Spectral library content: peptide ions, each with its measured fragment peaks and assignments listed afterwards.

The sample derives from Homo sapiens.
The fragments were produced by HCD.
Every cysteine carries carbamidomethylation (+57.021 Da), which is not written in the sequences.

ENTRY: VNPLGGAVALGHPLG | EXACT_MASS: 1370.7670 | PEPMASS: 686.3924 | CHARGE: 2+
(110.072,12.7) = H immonium
(115.087,3.0)
(120.081,10.6)
(167.094,4.2) = int. GH-CO
(169.097,15.7)
(169.134,6.8)
(175.119,11.2)
(183.149,100.0) = int. PL-CO
(186.124,5.2) = a2
(189.123,5.1) = y2
(195.090,3.7) = int. GH
(197.092,15.9) = b2-NH3
(197.128,2.9)
(211.144,44.5) = int. PL
(212.103,6.9) = int. NP
(214.119,52.6) = b2
(226.118,3.2)
(235.119,3.1) = int. HP
(254.151,4.7)
(268.165,13.3) = y3-H2O
(282.181,13.2)
(286.176,47.1) = y3
(307.177,2.9)
(308.167,10.8)
(311.171,10.9) = b3
(325.187,19.5) = int. NPL
(351.213,8.4)
(353.218,5.2)
(368.228,9.6)
(379.205,14.1)
(396.219,16.5)
(405.225,15.1) = y4-H2O
(407.229,5.6) = b4-NH3
(423.238,8.9) = y4
(424.253,5.7) = b4
(437.252,5.6)
(464.248,7.9) = b5-NH3
(467.303,4.4)
(469.277,5.2)
(478.277,12.6)
(480.255,18.3) = y5
(481.265,4.9)
(495.292,11.1) = int. PLGGAV
(566.332,6.5)
(579.835,13.1) = y13++
(592.319,3.1)
(593.337,11.9) = y6
(606.336,7.8)
(635.363,15.2)
(645.345,6.4)
(663.357,42.2)
(664.373,36.0) = y7
(763.447,15.0) = y8
(774.396,5.2)
(776.437,6.7)
(834.486,6.4) = y9
(845.497,9.1)
(873.494,28.4)
(891.507,11.2) = y10
(948.527,63.1) = y11
(1061.600,10.4) = y12
(1062.619,8.9)
(1112.556,4.9)
(1158.664,12.6) = y13
Confidence: 99%

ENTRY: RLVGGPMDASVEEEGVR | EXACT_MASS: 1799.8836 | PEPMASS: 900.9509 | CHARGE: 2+
(112.087,5.1) = R-NH3 immonium
(129.103,5.2)
(147.113,5.9)
(157.109,7.3) = y1-H2O
(158.093,8.3) = y1-NH3
(175.119,39.5) = y1
(183.150,5.0)
(211.145,4.5)
(225.171,13.4)
(253.167,6.9) = b2-NH3
(257.161,5.9) = y2-NH3
(266.125,6.6)
(314.183,9.9) = y3-NH3
(331.210,46.1) = y3
(341.267,4.4) = a3
(352.235,4.5) = b3-NH3
(368.157,24.2)
(369.261,6.0) = b3
(419.269,5.4)
(443.225,6.4) = y4-NH3
(460.252,32.0) = y4
(481.241,10.4)
(482.243,15.3)
(483.304,4.8) = b5
(533.280,4.4) = b11-H2O++
(551.266,8.4)
(552.268,11.4)
(569.276,5.3)
(570.278,5.6)
(589.295,23.3) = y5
(622.303,4.7)
(623.306,9.2)
(711.399,6.2) = b7
(718.339,4.6) = y6
(729.411,4.7)
(754.447,6.5)
(809.399,16.5) = b8-NH3
(826.426,91.6) = b8
(879.936,7.1)
(882.493,4.8)
(891.947,19.4) = precursor-H2O++
(892.439,89.4) = precursor-NH3++
(897.463,6.2) = b9
(904.439,7.2) = y8
(966.487,6.0) = b10-H2O
(975.476,100.0) = y9
(984.492,8.2) = b10
(1055.567,7.6) = a11
(1083.561,11.1) = b11
(1090.504,8.9) = y10
(1184.616,5.5) = a12
(1212.608,21.6) = b12
(1313.654,5.4) = a13
(1318.601,10.6) = y12
(1341.649,20.2) = b13
(1375.613,6.0) = y13
(1432.645,16.5) = y14
(1442.691,6.7) = a14
(1470.690,19.6) = b14
(1527.714,7.3) = b15
(1531.711,12.0) = y15
(1598.785,9.0) = a16
(1626.786,8.7) = b16
(1644.793,11.9) = y16
Confidence: 99%

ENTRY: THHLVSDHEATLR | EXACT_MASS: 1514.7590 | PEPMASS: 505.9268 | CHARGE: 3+
(102.055,4.9) = E immonium
(104.053,4.9)
(110.071,100.0) = H immonium
(112.087,2.6) = R-NH3 immonium
(120.081,1.5)
(122.071,5.9)
(129.102,12.9)
(136.076,1.4)
(138.066,5.2)
(150.066,4.0)
(156.077,2.7)
(158.092,3.9) = y1-NH3
(166.061,9.1)
(166.097,3.1)
(167.055,7.4)
(167.093,14.4)
(175.119,12.2) = y1
(178.134,3.8)
(185.165,7.7)
(193.108,2.5)
(195.088,25.5)
(197.129,3.9) = int. TL-H2O
(204.077,3.7)
(211.119,6.5) = a2
(215.139,6.4) = int. TL
(221.103,3.8) = b2-H2O
(222.087,7.6)
(223.155,24.8) = int. HL-CO
(239.114,35.8) = b2
(251.150,23.3) = int. HL
(253.093,2.8) = int. DH
(258.098,2.6)
(267.109,2.5) = int. HE
(275.125,5.0) = int. HH
(314.136,3.8)
(332.208,11.1)
(350.219,4.5) = int. HLV
(358.162,4.8) = b3-H2O
(363.699,8.5) = y6++
(376.172,10.1) = b3
(389.250,4.4) = y3
(395.694,2.3) = b7++
(418.995,20.1)
(420.994,1.4)
(460.288,23.4) = y4
(464.726,5.7) = y8++
(472.244,2.6) = y12+++
(487.758,2.4)
(489.257,3.0) = b4
(514.262,2.5) = y9++
(552.276,7.7)
(570.805,3.2) = y10++
(588.324,2.8) = b5
(589.331,21.9) = y5
(639.333,4.7) = y11++
(639.834,4.9) = y11++ 13C
(689.338,3.1)
(726.389,17.7) = y6
(772.374,2.3) = b7-H2O
(790.385,3.4) = b7
(928.448,13.7) = y8
(1009.504,2.5) = y9-H2O
(1027.517,19.0) = y9
(1140.600,4.7) = y10
Confidence: 99%